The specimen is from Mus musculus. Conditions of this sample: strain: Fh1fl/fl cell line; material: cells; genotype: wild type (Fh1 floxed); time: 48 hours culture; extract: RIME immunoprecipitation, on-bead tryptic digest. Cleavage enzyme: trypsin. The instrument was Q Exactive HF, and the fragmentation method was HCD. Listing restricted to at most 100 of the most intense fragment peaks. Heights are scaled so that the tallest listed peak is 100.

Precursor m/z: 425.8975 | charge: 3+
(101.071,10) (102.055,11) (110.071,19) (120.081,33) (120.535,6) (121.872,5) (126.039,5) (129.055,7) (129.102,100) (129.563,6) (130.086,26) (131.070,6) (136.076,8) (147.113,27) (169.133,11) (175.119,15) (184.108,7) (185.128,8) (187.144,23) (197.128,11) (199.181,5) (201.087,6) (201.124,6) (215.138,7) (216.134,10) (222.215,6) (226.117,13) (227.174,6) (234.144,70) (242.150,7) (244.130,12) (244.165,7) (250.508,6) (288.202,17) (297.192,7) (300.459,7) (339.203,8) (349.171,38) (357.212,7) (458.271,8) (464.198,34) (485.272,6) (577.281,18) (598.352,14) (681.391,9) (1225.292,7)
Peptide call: DKILGATIDN[+0.9840]SK (very strong, 99%)
Matched intensity: 65%; Bond coverage: 8 of 11; Precursor neutral mass: 1274.671 Da; Order not shown by the fragments: D1-K2, L4-A6
Annotation:
ion	m/z
y1-H2O+	129.102
y1-NH3+	130.086
y1+	147.113
int(TI-CO)	187.144
int(TI-H2O)	197.128
int(IL-CO)	199.181
int(TI)	215.138
a2+	216.134
b2-H2O+	226.117
int(IL)	227.174
y2+	234.144
int(LGA)	242.150
b2+	244.130
b3-H2O+	339.203
y3+	349.171
b3+	357.212
y4+	464.198
y5+	577.281
b6+	598.352
b7-H2O+	681.391